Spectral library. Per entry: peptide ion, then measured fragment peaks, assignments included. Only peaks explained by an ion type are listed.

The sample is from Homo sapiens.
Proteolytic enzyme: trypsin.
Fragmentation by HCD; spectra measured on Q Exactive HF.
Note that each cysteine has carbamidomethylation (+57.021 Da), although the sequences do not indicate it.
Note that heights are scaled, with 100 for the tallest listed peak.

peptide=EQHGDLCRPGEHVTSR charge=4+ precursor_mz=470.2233
    742.356,33.1 [y13++]
    656.331,21.6 [y11++]
    631.272,33.3 [b11-H2O++]
    599.790,19.1 [y10++]
    540.927,56.9 [y14+++]
    495.241,25.0 [y13+++]
    465.969,20.6 [p-NH3++++]
    465.719,20.9 [p-H2O++++]
    462.267,57.4 [y4]
    437.891,13.7 [y11+++]
    405.946,17.8 [y14++++]
    377.157,14.4 [b3-H2O]
    363.199,100.0 [y3]
    300.166,13.2 [y5++]
    195.087,14.7 [HG internal]
    175.119,73.0 [y1]
How sure: firm, 99%

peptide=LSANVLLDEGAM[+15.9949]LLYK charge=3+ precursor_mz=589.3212
    1055.502,41.0 [y9]
    991.507,47.3 [y9-CH4SO]
    940.483,25.6 [y8]
    811.437,64.9 [y7]
    754.415,28.2 [y6]
    747.441,38.8 [y7-CH4SO]
    598.357,28.9 [b6]
    536.346,24.9 [y4]
    485.273,78.6 [b5]
    468.245,41.1 [b5-NH3]
    467.263,26.1 [b5-H2O]
    457.276,25.3 [a5]
    423.260,43.1 [y3]
    386.202,28.5 [b4]
    372.187,50.8 [SANV internal]
    310.176,82.0 [y2]
    285.155,30.0 [ANV internal]
    273.119,33.1 [SAN internal]
    245.077,37.0 [DE internal]
    229.118,43.5 [LD internal]
    227.175,30.0 [LL internal]
    217.082,26.1 [DE-CO internal]
    201.123,43.2 [b2]
    199.180,69.6 [LL-CO internal]
    173.129,27.6 [a2]
    147.113,100.0 [y1]
    136.076,74.3 [Y immonium]
    130.086,86.7 [y1-NH3]
    129.102,92.0 [y1-H2O]
How sure: firm, 99%